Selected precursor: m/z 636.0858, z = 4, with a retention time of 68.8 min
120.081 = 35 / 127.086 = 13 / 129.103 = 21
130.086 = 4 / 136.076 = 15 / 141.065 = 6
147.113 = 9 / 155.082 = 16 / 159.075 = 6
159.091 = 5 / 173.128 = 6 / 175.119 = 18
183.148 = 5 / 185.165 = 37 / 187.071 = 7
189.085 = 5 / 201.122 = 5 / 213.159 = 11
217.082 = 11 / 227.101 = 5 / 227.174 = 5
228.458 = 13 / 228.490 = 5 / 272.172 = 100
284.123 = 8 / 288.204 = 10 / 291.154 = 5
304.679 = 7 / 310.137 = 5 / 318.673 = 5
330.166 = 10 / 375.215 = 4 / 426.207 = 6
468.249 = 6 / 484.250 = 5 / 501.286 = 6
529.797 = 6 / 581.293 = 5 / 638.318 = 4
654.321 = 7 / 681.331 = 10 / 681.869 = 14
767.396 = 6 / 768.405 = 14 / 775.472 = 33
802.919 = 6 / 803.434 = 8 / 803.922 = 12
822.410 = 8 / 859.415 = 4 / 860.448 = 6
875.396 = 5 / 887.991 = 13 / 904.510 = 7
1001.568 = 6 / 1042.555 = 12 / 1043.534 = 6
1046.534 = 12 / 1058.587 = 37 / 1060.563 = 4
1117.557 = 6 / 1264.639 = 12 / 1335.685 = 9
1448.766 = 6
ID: ADPGRDPLLAFAPRPSELGPPDPR
Estimated confidence: 0.90
Monoisotopic mass: 2540.3136 Da; Mass error: +0.2 ppm; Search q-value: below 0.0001; Protein match: Leucine zipper putative tumor suppressor 3 (LZTS3, O60299); Position in protein: 11-34
Fragment matches: 120.081 is imm. F, 159.075 is a2, 175.119 is y1, 187.071 is b2, 272.172 is y2, 284.123 is b3, 291.154 is y5++, 310.137 is internal PPD, 330.166 is internal SEL, 426.207 is internal DPGR, 468.249 is b9++, 484.250 is y4, 581.293 is y5, 638.318 is y6, 768.405 is y14++, 803.922 is y15++, 822.410 is b8, 860.448 is y16++, 1046.534 is y10-H2O
Further peaks fit a co-eluting peptide: VIGPEPTGFLLK [z=2] - 147.113 is y1, 213.159 is b2, 775.472 is y7, 904.510 is y8, 1001.568 is y9, 1058.587 is y10

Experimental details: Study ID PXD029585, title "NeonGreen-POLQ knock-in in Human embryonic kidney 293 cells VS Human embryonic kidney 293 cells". The sample was taken from Homo sapiens. Pull-down of endogenously NeonGreen-tagged DNA polymerase theta (Polθ) from nuclear extracts of HEK-293T knock-in cells to identify its binding partners, compared with the same beads incubated in extracts of untagged parental HEK cells. The study addresses how Polθ repairs DNA double-strand breaks in mitosis and interacts with homologous recombination proteins; three independent experiments were analysed. The sample: strain: HEK-293T; material: nuclear extract; extract: mNeonGreen-Trap immunoprecipitation. Peptides were generated by digestion with trypsin. Run on Orbitrap Exploris 480, fragmented with HCD.